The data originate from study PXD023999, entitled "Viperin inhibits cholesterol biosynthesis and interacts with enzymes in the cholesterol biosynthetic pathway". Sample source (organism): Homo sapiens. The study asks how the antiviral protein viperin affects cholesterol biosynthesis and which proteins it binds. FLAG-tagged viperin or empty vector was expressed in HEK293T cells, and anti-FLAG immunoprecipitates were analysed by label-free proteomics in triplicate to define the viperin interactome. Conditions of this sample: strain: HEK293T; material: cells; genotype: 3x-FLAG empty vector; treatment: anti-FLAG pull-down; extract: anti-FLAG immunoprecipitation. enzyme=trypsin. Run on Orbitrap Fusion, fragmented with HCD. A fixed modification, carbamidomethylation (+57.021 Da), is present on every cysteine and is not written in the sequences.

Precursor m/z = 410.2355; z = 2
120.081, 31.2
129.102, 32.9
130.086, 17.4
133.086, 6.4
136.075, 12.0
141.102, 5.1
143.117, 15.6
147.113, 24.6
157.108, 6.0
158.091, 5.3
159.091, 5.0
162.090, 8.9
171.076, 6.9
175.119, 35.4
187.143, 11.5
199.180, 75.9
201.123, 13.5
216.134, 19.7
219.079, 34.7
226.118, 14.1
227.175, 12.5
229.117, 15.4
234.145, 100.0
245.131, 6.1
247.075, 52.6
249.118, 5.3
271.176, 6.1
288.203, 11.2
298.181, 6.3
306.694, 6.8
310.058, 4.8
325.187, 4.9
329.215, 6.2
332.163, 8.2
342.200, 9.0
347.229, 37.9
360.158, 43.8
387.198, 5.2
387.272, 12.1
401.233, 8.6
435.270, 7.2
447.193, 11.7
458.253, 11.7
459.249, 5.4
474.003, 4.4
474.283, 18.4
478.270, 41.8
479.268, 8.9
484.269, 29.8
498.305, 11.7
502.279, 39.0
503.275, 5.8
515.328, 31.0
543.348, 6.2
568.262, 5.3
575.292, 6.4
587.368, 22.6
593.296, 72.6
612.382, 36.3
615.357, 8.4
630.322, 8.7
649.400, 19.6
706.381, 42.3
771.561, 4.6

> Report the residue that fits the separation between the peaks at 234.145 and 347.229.
The difference is 113.084, which corresponds to leucine or isoleucine (L/I), residue mass 113.084.

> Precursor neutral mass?
First m/z − 1.00728, then × 2: 818.456 Da.

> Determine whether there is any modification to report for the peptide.
No, none to report.

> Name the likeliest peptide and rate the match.
LLDMLSK (0.99)

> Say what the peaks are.
234.145: y2 | 199.180: a2 | 593.296: y5 | 360.158: internal-LDM | 706.381: y6 | 478.270: y4 | 347.229: y3 | 129.102: y1-H2O | 147.113: y1 | 216.134: y2-H2O | 130.086: y1-NH3 | 227.175: b2 | 447.193: internal-DMLS | 342.200: b3 | 401.233: parent-H2O(2+) | 332.163: internal-MLS | 329.215: y3-H2O

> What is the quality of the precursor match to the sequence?
theoretical_mz=410.2359; error=-0.9 ppm.

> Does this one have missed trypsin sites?
The peptide contains none.